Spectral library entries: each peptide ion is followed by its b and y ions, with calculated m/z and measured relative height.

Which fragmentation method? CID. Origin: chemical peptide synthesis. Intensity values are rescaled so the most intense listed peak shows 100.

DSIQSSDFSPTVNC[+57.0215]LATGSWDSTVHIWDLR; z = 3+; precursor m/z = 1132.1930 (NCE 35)
316.150 1 b3
403.230 1 y3
420.230 1 y6++
444.209 2 b4
520.288 1 y8++
531.241 2 b5
589.309 2 y4
618.273 2 b6
621.317 1 y10++
702.393 1 y5
714.357 1 y11++
733.300 2 b7
757.873 2 y12++
786.384 5 y13++
836.908 5 y14++
839.452 7 y6
872.426 8 y15++
880.368 6 b8
928.968 2 y16++
938.521 3 y7
967.400 12 b9
1008.983 6 y17++
1039.568 6 y8
1064.453 2 b10
1066.005 30 y18++
1115.539 10 y19++
1126.600 1 y9
1165.501 1 b11
1166.063 3 y20++
1214.589 100 y21++
1241.627 3 y10
1258.105 71 y22++
1264.569 4 b12
1331.640 42 y23++
1378.612 1 b13
1389.153 28 y24++
1403.635 1 b26++
1427.707 1 y11
1432.669 31 y25++
1476.185 55 y26++
1496.675 1 b27++
1514.739 1 y12
1538.643 1 b14
1540.214 4 y27++
1554.188 3 b28++
1571.760 1 y13
1596.756 1 y28++
1610.730 1 b29++
1651.727 1 b15
1672.808 1 y14
1722.764 2 b16
1743.845 1 y15
1823.812 1 b17
1856.929 1 y16
1880.833 1 b18
1967.865 1 b19

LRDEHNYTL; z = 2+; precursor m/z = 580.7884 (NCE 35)
233.150 7 y2
270.192 2 b2
324.161 1 y5++
326.164 4 b5++
383.186 59 b6++
385.219 8 b3
396.213 2 y3
446.196 1 y7++
464.717 100 b7++
510.256 2 y4
514.262 5 b4
515.241 74 b8++
524.246 10 y8++
647.315 3 y5
651.321 24 b5
765.364 18 b6
776.357 2 y6
891.384 2 y7
928.427 15 b7
1029.475 1 b8
1047.485 1 y8

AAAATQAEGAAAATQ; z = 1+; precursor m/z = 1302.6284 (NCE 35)
386.203 1 b5
390.198 1 y4
461.235 1 y5
514.262 3 b6
532.273 1 y6
585.299 4 b7
589.294 6 y7
714.342 12 b8
718.337 8 y8
771.363 25 b9
789.374 9 y9
842.400 52 b10
913.437 74 b11
917.432 4 y10
984.474 100 b12
1018.480 5 y11
1055.512 94 b13
1089.517 3 y12
1156.559 62 b14
1160.554 4 y13
1231.591 1 y14

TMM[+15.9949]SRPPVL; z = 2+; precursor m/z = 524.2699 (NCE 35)
231.170 1 y2
233.095 15 b2
291.192 1 y5++
312.136 1 b5++
328.223 1 y3
334.708 1 y6++
360.662 1 b6++
380.131 4 b3
408.226 30 y7++
409.188 14 b7++
425.276 56 y4
458.723 100 b8++
467.163 3 b4
473.746 11 y8++
581.377 7 y5
623.264 53 b5
668.409 30 y6
720.317 1 b6
815.444 73 y7
916.438 5 b8
946.485 1 y8

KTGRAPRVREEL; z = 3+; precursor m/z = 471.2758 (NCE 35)
132.102 1 y1
222.140 1 b4++
230.150 1 b2
257.658 1 b5++
261.145 1 y2
287.171 1 b3
306.185 1 b6++
323.182 1 y5++
401.233 1 y6++
433.770 100 b8++
443.272 1 b4
449.759 1 y7++
485.277 1 y8++
511.820 1 b9++
514.310 1 b5
546.288 1 y4
563.328 1 y9++
576.341 1 b10++
591.839 2 y10++
611.362 1 b6
640.863 1 b11++
642.363 3 y11++
645.357 1 y5
801.458 1 y6
898.510 1 y7
969.548 1 y8
1125.649 1 y9

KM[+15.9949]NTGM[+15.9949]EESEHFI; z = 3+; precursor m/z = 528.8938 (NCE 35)
246.118 1 b4++
273.140 1 y4++
274.628 6 b5++
276.138 6 b2
279.170 4 y2
316.656 13 y5++
348.146 33 b6++
381.177 11 y6++
390.181 6 b3
412.667 32 b7++
416.229 15 y3
445.698 25 y7++
477.189 58 b8++
491.228 22 b4
520.705 100 b9++
545.272 18 y4
547.727 6 y9++
548.250 35 b5
585.226 9 b10++
598.250 8 y10++
632.304 100 y5
653.756 10 b11++
655.272 13 y11++
695.285 25 b6
727.290 69 b12++
728.790 6 y12++
761.346 28 y6
824.328 8 b7
890.389 27 y7
953.370 3 b8
1037.424 2 y8
1094.446 1 y9
1169.445 1 b10

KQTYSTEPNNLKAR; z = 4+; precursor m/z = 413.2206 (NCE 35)
125.422 1 y3+++
129.084 2 b2++
163.117 1 y4+++
175.119 3 y1
201.131 1 y5+++
239.145 1 y6+++
244.171 1 y4++
246.156 2 y2
257.161 1 b2
261.140 2 b4++
271.496 13 y7+++
301.193 1 y5++
304.656 5 b5++
314.510 3 y8+++
348.193 16 y9+++
355.179 5 b6++
358.208 9 b3
358.214 9 y6++
374.251 2 y3
377.204 7 y10+++
406.741 100 y7++
419.701 20 b7++
431.558 1 y11+++
465.241 1 y12+++
468.909 2 b12+++
471.262 18 y8++
487.335 3 y4
492.588 1 b13+++
507.927 1 y13+++
521.786 17 y9++
525.249 1 b9++
565.302 10 y10++
582.270 3 b10++
601.378 2 y5
608.304 6 b5
697.357 1 y12++
709.352 3 b6
715.421 1 y6
738.378 1 b13++
761.386 1 y13++
838.394 1 b7
935.447 1 b8

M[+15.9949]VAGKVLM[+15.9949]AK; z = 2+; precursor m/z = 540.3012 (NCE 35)
218.150 8 y2
247.111 28 b2
252.136 1 b5++
289.173 1 y5++
318.148 26 b3
353.220 1 y6++
358.212 1 b7++
365.185 15 y3
375.170 3 b4
381.731 2 y7++
417.249 20 y8++
466.784 11 y9++
467.248 11 b9++
478.269 27 y4
503.265 6 b5
577.338 33 y5
602.333 8 b6
705.433 8 y6
715.417 10 b7
762.454 58 y7
833.491 100 y8
862.453 9 b8
932.560 8 y9
933.490 13 b9

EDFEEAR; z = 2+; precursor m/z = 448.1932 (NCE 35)
175.119 20 y1
245.077 4 b2
246.156 78 y2
252.624 1 y4++
326.158 31 y5++
375.199 100 y3
383.672 1 y6++
392.145 2 b3
504.241 46 y4
521.188 1 b4
650.230 2 b5
651.310 12 y5
721.268 1 b6
766.337 1 y6

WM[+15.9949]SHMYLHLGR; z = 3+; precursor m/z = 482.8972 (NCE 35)
173.116 6 y3++
175.119 8 y1
232.140 12 y2
241.645 25 y4++
279.610 11 b4++
298.187 10 y5++
334.122 11 b2
345.130 30 b5++
345.224 30 y3
379.719 9 y6++
421.154 27 b3
426.662 22 b6++
445.239 24 y7++
482.283 2 y4
483.204 1 b7++
513.769 19 y8++
551.734 14 b8++
557.285 100 y9++
558.213 51 b4
595.367 26 y5
608.276 43 b9++
630.802 29 y10++
636.786 7 b10++
689.253 6 b5
758.431 12 y6
852.317 7 b6
889.471 6 y7
965.401 5 b7
1026.530 1 y8

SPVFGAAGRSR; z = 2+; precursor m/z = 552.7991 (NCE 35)
175.119 14 y1
185.092 24 b2
262.151 19 y2
284.160 67 b3
309.178 7 y6++
337.688 16 y7++
411.222 56 y8++
418.252 6 y3
422.227 4 b9++
431.229 39 b4
460.757 51 y9++
465.743 7 b10++
475.274 30 y4
488.250 20 b5
509.283 76 y10++
546.311 30 y5
559.287 8 b6
617.348 25 y6
630.325 18 b7
674.369 100 y7
687.346 2 b8
821.438 73 y8
843.447 26 b9
920.506 15 y9
930.479 40 b10

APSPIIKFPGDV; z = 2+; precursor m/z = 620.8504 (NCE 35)
233.113 2 y2
256.129 25 b3
290.135 1 y3
331.679 1 y6++
353.182 2 b4
354.226 1 b7++
387.187 50 y4
388.221 5 y7++
444.763 5 y8++
466.266 11 b5
476.287 4 b9++
493.289 100 y9++
504.797 3 b10++
534.256 19 y5
536.805 82 y10++
562.311 69 b11++
579.350 21 b6
585.332 45 y11++
662.351 52 y6
707.445 12 b7
775.435 53 y7
854.513 33 b8
888.519 14 y8
951.566 1 b9
985.572 72 y9
1008.588 3 b10
1072.604 31 y10
1123.615 2 b11

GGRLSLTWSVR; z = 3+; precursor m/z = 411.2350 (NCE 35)
115.050 1 b2
136.079 3 b3++
175.119 4 y1
181.113 1 y3++
192.621 1 b4++
236.137 1 b5++
271.151 2 b3
274.153 73 y4++
274.187 73 y2
292.679 13 b6++
324.677 52 y5++
343.203 65 b7++
361.219 87 y3
381.219 4 y6++
384.235 5 b4
424.735 2 y7++
436.243 32 b8++
471.267 11 b5
479.759 8 b9++
481.277 2 y8++
529.293 5 b10++
547.299 100 y4
559.327 4 y9++
584.352 40 b6
587.838 24 y10++
648.346 18 y5
685.399 32 b7
761.430 1 y6
848.462 1 y7
871.478 1 b8
961.547 1 y8

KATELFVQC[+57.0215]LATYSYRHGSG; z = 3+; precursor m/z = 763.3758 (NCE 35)
220.093 1 y3
257.130 1 y5++
272.160 2 b5++
301.187 4 b3
357.152 5 y4
382.178 4 y7++
395.229 3 b7++
430.230 5 b4
459.258 4 b8++
463.709 11 y8++
513.253 17 y5
514.233 12 y9++
539.273 13 b9++
543.314 11 b5
549.752 9 y10++
595.816 9 b10++
606.294 9 y11++
631.334 11 b11++
676.316 34 y6
681.858 17 b12++
686.309 18 y12++
690.382 32 b6
750.338 16 y13++
789.451 15 b7
799.873 18 y14++
873.407 39 y15++
888.437 2 b15++
917.509 14 b8
926.411 46 y8
929.949 33 y16++
966.488 26 b16++
994.470 28 y17++
1027.459 49 y9
1035.017 10 b17++
1044.994 75 y18++
1063.528 8 b18++
1077.540 15 b9
1080.513 100 y19++
1098.496 35 y10
1190.624 8 b10
1211.580 8 y11
1261.661 9 b11
1362.709 3 b12
1371.611 4 y12
1499.670 2 y13
1525.772 1 b13
1598.738 1 y14
1612.804 1 b14
1745.806 1 y15
1775.867 1 b15